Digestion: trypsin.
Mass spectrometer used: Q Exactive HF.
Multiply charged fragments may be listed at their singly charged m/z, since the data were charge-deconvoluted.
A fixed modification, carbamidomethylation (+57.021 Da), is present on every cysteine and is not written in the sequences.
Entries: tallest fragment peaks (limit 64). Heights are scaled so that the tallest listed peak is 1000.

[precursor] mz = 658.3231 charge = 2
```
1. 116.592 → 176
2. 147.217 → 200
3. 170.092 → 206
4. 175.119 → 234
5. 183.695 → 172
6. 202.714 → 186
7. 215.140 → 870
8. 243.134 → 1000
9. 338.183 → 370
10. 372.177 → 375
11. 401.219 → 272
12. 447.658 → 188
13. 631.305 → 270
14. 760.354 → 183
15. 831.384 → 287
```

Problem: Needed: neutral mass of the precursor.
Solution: Neutral mass = 2 × (m/z − 1.00728) = 1314.632 Da.

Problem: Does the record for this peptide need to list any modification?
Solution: No modifications to list.

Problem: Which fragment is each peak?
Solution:
- 175.119: y1 +R
- 401.219: y3 +PE
- 631.305: y5 +TE
- 760.354: y6 +E
- 831.384: y7 +A
- 243.134: b2 +LE
- 372.177: b3 +E
- 215.140: a2

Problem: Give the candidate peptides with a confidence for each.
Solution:
#1 LEELAETEPER | high